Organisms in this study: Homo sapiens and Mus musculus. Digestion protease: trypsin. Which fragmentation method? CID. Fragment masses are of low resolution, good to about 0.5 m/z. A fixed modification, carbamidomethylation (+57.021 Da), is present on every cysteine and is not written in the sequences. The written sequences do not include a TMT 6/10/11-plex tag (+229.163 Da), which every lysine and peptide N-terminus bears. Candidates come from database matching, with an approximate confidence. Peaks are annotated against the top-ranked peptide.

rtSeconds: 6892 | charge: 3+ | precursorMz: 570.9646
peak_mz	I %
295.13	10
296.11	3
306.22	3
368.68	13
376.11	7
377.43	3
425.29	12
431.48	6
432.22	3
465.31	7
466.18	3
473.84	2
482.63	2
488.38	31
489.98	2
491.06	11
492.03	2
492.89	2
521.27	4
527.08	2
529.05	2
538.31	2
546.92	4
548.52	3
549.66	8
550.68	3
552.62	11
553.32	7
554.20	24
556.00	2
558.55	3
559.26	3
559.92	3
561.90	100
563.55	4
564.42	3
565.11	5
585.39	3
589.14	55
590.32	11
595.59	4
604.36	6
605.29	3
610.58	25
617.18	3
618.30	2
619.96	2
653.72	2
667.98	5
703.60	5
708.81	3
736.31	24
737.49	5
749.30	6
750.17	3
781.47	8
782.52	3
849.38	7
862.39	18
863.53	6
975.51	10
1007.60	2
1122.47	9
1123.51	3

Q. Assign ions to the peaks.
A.
y2 +MR	306.22
y5 +PGE	589.14
y5²⁺	295.13
y6 +M[+15.9949]	736.31
y6²⁺	368.68
y7 +I	849.38
y7²⁺	425.29
b5	749.30
b6 +I	862.39
b7 +I	975.51
b7²⁺	488.38
b8 +M[+15.9949]	1122.47
b8²⁺	561.90
b9²⁺ +P	610.58
b8-H2O²⁺	552.62
y5 13C	590.32
y6 13C	737.49
b5 13C	750.17
b6 13C	863.53
b8 13C	1123.51

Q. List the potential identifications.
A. LGFSDIIM[+15.9949]PGEMR (confidence 99%)